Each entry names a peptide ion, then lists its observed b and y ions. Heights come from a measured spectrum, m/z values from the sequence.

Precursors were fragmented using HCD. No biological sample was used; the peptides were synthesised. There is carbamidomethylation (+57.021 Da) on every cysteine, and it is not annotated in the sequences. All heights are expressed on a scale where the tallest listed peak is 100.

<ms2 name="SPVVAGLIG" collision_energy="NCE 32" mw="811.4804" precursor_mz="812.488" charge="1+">
<masses>185.092 189.123 284.160 359.229 383.229 430.266 454.266 511.287 529.334 624.372 737.456</masses>
<heights>14 7 100 1 66 1 35 75 2 65 11</heights>
<ann>"b2" "y2" "b3" "y4" "b4" "y5" "b5" "b6" "y6" "b7" "b8"</ann>
</ms2>

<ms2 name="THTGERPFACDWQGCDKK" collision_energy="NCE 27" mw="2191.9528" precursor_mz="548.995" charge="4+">
<masses>147.113 239.114 275.208 304.147 340.162 461.216 486.879 499.246 526.226 550.265 579.261 607.287 618.607 636.775 652.289 682.956 729.815 735.345 793.844 822.355 959.883</masses>
<heights>10 48 24 5 5 33 10 10 5 10 10 81 14 100 100 10 29 19 10 5 5</heights>
<ann>"y1" "b2" "y2" "y5^2" "b3" "y7^2" "b12^3" "b9^2" "b5" "y4" "b10^2" "y5" "y15^3" "b11^2" "y16^3" "b17^3" "b12^2" "y6" "b13^2" "b14^2" "b16^2"</ann>
</ms2>

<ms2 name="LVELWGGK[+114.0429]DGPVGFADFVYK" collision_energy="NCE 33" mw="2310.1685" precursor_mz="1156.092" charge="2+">
<masses>147.113 213.160 310.176 342.202 409.245 455.286 556.313 641.366 671.340 698.387 742.377 807.402 835.912 889.445 928.952 946.467 985.494 1112.573 1142.588 1199.609 1314.636 1556.774 1613.796 1670.817 1856.897</masses>
<heights>11 63 52 100 14 32 30 20 18 16 22 6 8 9 10 61 9 14 19 69 38 9 15 48 10</heights>
<ann>"y1" "b2" "y2" "b3" "y3" "b4" "y4" "b5" "y5" "b6" "y6" "y14^2" "y15^2" "y7" "y16^2" "y8" "y17^2" "b9" "y10" "y11" "y12" "y13" "y14" "y15" "y16"</ann>
</ms2>

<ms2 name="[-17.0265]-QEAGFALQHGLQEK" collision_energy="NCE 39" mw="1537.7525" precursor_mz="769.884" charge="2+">
<masses>147.113 241.082 276.155 312.119 369.140 404.214 516.209 517.298 574.320 587.246 700.330 711.378 839.437 952.521 965.448 1022.469 1023.558</masses>
<heights>30 20 12 78 100 9 47 9 26 24 3 34 5 10 4 8 10</heights>
<ann>"y1" "b2" "y2" "b3" "b4" "y3" "b5" "y4" "y5" "b6" "b7" "y6" "y7" "y8" "b9" "b10" "y9"</ann>
</ms2>

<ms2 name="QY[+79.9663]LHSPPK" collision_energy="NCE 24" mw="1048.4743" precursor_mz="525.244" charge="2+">
<masses>147.113 244.166 341.218 372.096 428.250 452.192 461.215 485.180 565.309 622.238 678.393 709.271 806.323 903.376 921.423</masses>
<heights>6 18 100 18 44 3 7 8 13 11 26 26 2 3 9</heights>
<ann>"y1" "y2" "y3" "b2" "y4" "b7^2" "y7^2" "b3" "y5" "b4" "y6" "b5" "b6" "b7" "y7"</ann>
</ms2>

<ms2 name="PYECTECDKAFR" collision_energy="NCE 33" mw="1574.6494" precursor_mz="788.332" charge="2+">
<masses>175.119 261.123 322.187 390.166 393.224 513.737 521.319 550.197 593.753 636.346 658.274 739.806 796.377 925.420 1026.467 1055.344 1186.498 1315.541 1478.604</masses>
<heights>26 79 15 43 21 4 44 12 27 14 43 53 44 42 66 8 91 100 31</heights>
<ann>"y1" "b2" "y2" "b3" "y3" "y8^2" "y4" "b4" "y9^2" "y5" "y10^2" "y11^2" "y6" "y7" "y8" "b8" "y9" "y10" "y11"</ann>
</ms2>

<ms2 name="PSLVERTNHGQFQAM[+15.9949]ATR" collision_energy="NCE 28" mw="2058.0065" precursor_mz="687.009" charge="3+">
<masses>175.119 185.092 298.176 517.773 546.283 565.276 610.313 683.847 693.335 747.876 767.371 783.395 831.892 840.403 881.426 897.479 937.968 981.484 1025.483 1034.538</masses>
<heights>19 29 24 29 48 14 100 24 19 14 14 10 38 48 62 33 52 95 33 24</heights>
<ann>"y1" "b2" "b3" "b9^2" "b10^2" "y5" "b11^2" "b12^2" "y6" "b13^2" "y13^2" "b14^2" "y14^2" "y7" "y15^2" "b8" "y16^2" "y17^2" "y9" "b9"</ann>
</ms2>

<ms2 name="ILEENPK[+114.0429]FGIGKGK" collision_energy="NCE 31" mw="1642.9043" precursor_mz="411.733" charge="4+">
<masses>147.113 187.124 195.129 204.134 227.175 251.671 280.182 332.229 349.210 353.716 356.218 389.251 473.253 474.785 485.261 502.335 523.311 559.356 580.333 599.304 628.338 644.854 706.425 709.375 948.562 1045.615</masses>
<heights>7 1 3 30 21 3 6 7 18 16 8 58 1 9 3 14 100 54 15 4 1 10 52 17 4 11</heights>
<ann>"y1" "y6^3" "y4^2" "y2" "b2" "y5^2" "y6^2" "y3" "y9^3" "y7^2" "b3" "y4" "y12^3" "y8^2" "b4" "y5" "y9^2" "y6" "y10^2" "b5" "b10^2" "y11^2" "y7" "y12^2" "y8" "y9"</ann>
</ms2>